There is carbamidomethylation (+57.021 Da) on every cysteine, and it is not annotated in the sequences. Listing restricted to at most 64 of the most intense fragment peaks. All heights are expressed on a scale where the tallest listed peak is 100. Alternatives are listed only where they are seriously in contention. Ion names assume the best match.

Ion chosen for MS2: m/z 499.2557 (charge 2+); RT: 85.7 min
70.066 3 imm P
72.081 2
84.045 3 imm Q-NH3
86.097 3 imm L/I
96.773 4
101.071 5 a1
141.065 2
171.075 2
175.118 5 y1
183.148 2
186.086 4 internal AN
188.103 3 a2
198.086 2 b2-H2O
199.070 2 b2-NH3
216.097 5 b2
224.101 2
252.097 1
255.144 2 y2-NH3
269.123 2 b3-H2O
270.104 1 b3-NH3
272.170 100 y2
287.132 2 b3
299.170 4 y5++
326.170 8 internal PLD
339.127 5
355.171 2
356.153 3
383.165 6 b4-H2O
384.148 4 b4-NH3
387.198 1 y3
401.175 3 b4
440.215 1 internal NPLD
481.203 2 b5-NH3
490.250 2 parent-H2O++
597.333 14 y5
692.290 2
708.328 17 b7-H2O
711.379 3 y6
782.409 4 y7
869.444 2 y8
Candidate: QSANPLDPR
Confidence: firm, 99%
PTMs: none
Precursor error: -2.0 ppm
Matched intensity: 89%
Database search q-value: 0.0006
Precursor neutral mass: 996.497 Da
Residues whose order the peaks leave open: P5-L6

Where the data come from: The digestion used trypsin. Spectra were acquired by HCD fragmentation; the instrument was Q Exactive.